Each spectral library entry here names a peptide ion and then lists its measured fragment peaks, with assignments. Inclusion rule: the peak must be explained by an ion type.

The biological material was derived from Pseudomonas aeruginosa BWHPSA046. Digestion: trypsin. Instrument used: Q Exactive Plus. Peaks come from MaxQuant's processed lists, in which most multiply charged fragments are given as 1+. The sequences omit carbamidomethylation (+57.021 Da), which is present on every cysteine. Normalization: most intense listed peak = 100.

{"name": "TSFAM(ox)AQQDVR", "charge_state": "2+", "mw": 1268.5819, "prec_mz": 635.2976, "mass_to_charge": [101.072,120.081,161.092,175.119,189.087,219.079,274.187,318.146,336.158,541.253,645.331,716.372,863.401,934.438,1017.510], "height": [24,100,26,43,21,17,53,32,11,12,21,72,34,57,16], "annotation": ["imm(Q)","imm(F)","a2","y1","b2","internal-AM(ox)","y2","b3-H2O","b3","y9^2","y5","y6","y7","y8","y9-CH4SO"]}
Estimated confidence: confident, 99%

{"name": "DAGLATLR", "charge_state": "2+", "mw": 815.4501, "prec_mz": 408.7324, "mass_to_charge": [74.061,86.097,88.040,112.087,143.118,158.092,159.076,171.113,175.119,187.071,242.149,244.093,271.176,288.204,329.182,357.176,371.240,372.225,389.250,399.727,442.276,443.265,460.287,573.370,612.384,613.371,630.393], "height": [1,43,7,1,13,2,83,5,15,46,2,42,5,4,3,2,4,2,18,2,5,2,85,17,3,3,100], "annotation": ["imm(T)","imm(L/I)","a1","imm(R-NH3)","internal-GL-CO","y1-NH3","a2","internal-GL","y1","b2","internal-AGL","b3","y2-NH3","y2","a4","b4","y3-H2O","y3-NH3","y3","parent-H2O^2","y4-H2O","y4-NH3","y4","y5","y6-H2O","y6-NH3","y6"]}
Estimated confidence: confident, 99%